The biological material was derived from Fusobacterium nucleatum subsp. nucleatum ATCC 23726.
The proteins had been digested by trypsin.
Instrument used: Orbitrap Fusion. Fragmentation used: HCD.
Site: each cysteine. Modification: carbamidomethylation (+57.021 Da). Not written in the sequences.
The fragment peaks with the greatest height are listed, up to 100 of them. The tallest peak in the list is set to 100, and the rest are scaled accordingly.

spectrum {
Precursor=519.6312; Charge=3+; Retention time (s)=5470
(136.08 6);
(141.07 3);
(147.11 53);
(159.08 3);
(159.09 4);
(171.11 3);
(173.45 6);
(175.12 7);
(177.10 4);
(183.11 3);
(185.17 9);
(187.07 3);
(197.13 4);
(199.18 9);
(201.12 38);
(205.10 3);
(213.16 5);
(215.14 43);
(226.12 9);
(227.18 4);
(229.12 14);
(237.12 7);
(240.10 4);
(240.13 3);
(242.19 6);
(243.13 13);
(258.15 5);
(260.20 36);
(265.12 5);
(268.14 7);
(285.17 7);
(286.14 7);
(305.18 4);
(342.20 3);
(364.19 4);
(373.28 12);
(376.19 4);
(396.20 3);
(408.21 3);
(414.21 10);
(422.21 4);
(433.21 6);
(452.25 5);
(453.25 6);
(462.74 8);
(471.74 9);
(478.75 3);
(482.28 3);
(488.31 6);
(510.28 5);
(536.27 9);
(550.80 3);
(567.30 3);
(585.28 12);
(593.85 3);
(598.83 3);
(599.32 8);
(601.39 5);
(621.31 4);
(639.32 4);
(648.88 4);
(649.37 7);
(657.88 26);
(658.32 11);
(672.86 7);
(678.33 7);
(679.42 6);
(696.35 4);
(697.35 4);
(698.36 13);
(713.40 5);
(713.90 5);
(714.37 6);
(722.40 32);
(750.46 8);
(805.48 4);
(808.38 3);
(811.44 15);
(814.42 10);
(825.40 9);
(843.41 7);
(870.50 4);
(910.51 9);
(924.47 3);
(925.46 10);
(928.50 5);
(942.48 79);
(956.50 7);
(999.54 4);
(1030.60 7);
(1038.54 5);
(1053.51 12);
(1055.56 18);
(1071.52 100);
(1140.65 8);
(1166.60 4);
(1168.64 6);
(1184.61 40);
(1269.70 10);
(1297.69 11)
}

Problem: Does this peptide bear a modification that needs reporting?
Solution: No modifications to list.

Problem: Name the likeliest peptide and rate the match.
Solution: IEQRPQGFLDIIK, 99%

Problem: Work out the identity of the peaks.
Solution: y1 147.11, a2 215.14, y2-H2O 242.19, b2 243.13, y2 260.20, internal LDI 342.20, y3 373.28, internal FLD 376.19, internal EQR-H2O 396.20, internal EQR 414.21, internal GFLD 433.21, b8++ 478.75, y4 488.31, internal QRPQ 510.28, y10++ 593.85, y5 601.39, y11-H2O++ 648.88, y11-NH3++ 649.37, y11++ 657.88, internal PQGFLD 658.32, y12-H2O++ 713.40, y12-NH3++ 713.90, y12++ 722.40, y7 805.48, a8 928.50, b8 956.50, y9 1030.60, b10-H2O 1166.60, b10 1184.61, a11 1269.70, b11 1297.69

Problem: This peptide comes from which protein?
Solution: C4-dicarboxylate anaerobic carrier (HMPREF0397_1069, D5RCY4), residues 98 to 110.

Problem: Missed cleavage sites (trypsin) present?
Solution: Missed cleavages: none.

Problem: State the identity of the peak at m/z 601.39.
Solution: The peak at m/z 601.39 is the ion y5, which here means the last 5 residues (LDIIK), charge 1+.